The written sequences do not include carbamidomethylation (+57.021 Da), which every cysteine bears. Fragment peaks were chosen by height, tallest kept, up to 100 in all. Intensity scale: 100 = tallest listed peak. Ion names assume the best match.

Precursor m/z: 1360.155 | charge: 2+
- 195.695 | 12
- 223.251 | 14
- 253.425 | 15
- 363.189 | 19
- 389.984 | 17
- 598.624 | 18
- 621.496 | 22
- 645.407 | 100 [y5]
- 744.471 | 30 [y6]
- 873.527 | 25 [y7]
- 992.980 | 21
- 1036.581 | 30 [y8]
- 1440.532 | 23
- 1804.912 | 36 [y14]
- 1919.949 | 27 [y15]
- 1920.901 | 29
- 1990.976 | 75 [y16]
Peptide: ACVNNGIADFNSCFLYEVPLLFR
Reliability: high
Elemental formula: C123H183N31O35S2; Theoretical neutral mass: 2718.2934 Da; Share of listed intensity explained: 63%; Cleavages seen: 7 of 22; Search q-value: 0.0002; Measured neutral mass: 2718.295 Da

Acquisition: Enzymatic digestion was performed using trypsin. Precursor fragmentation: HCD.